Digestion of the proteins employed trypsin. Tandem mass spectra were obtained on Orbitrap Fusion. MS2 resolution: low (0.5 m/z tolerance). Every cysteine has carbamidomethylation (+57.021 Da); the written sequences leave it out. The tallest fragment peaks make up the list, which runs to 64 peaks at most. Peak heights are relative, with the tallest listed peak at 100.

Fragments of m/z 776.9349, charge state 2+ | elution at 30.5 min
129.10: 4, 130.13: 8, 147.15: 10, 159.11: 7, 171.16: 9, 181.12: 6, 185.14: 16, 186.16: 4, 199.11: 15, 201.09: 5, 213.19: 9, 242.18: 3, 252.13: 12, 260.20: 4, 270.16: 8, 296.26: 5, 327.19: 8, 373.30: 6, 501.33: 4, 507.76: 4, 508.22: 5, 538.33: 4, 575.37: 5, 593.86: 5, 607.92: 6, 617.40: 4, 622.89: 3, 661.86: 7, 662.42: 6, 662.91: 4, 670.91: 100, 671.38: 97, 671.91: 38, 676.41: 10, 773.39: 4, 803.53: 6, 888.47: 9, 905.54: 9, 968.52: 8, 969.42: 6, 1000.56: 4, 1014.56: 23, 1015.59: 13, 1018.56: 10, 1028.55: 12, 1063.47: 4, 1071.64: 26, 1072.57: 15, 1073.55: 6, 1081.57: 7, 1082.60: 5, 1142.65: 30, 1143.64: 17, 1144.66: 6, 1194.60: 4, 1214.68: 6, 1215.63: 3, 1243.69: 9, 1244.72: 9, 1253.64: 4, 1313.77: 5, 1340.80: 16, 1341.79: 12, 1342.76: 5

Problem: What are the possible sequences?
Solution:
1. LVPTAGPNSVEDIIK (confidence 0.99)

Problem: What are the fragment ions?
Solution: 670.91 = y13++, 1142.65 = y11, 1071.64 = y10, 1014.56 = y9, 1143.64 = y11 13C, 1340.80 = y13, 185.14 = a2, 1072.57 = y10 13C, 1015.59 = y9 13C, 1341.79 = y13 13C, 147.15 = y1, 1243.69 = y12, 213.19 = b2, 1244.72 = y12 13C, 130.13 = y1-NH3, 373.30 = y3, 803.53 = y7, 260.20 = y2, 507.76 = y9++, 129.10 = y1-H2O, 617.40 = y5, 242.18 = y2-H2O

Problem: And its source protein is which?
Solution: Ribosomal RNA large subunit methyltransferase N (rlmN, A9A3L9), residues 236 to 250.

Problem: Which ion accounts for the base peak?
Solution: The ion y13++ accounts for m/z 670.91: the last 13 residues (PTAGPNSVEDIIK), charge 2+.

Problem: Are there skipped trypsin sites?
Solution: None.